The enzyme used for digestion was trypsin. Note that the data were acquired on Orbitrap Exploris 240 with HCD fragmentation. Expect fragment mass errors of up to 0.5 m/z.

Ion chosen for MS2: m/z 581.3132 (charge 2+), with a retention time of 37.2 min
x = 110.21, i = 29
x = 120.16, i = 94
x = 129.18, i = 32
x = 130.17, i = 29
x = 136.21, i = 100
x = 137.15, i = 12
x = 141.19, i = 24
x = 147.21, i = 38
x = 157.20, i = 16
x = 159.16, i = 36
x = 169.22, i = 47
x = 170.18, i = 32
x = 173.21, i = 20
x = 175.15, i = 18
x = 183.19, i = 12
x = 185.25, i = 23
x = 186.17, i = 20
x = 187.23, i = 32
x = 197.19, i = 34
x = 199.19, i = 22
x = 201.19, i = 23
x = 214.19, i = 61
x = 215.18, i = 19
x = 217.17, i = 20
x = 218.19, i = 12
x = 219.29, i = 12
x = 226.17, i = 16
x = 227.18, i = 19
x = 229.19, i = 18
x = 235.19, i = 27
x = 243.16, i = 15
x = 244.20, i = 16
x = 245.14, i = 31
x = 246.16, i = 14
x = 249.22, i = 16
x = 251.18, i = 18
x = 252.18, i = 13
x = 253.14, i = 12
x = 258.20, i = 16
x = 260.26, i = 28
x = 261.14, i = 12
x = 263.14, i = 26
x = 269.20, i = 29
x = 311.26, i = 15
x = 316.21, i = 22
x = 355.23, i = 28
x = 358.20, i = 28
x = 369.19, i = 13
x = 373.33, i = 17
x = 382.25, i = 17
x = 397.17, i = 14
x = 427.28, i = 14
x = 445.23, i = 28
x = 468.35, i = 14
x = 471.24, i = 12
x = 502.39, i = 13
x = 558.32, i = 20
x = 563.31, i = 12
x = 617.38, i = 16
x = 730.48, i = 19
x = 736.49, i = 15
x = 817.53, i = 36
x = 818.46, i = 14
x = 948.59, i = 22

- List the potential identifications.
  VNMSLDEIIK [99%]

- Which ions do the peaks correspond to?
  b2 at 214.19; y1 at 147.21; y7 at 817.53; b2-NH3 at 197.19; y1-H2O at 129.18; y2 at 260.26; y3-H2O at 355.23; y8 at 948.59; y6 at 730.48; y3 at 373.33; y5 at 617.38; y7 13C at 818.46; y4 at 502.39

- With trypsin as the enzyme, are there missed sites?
  Missed cleavages: none.

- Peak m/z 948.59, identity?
  The ion observed at m/z 948.59 is y8. It represents the last 8 residues (MSLDEIIK), charge 1+.

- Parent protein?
  Uncharacterized protein DDB_G0287625 (LOC552006, A0A7M7R9S6), residues 8 to 17.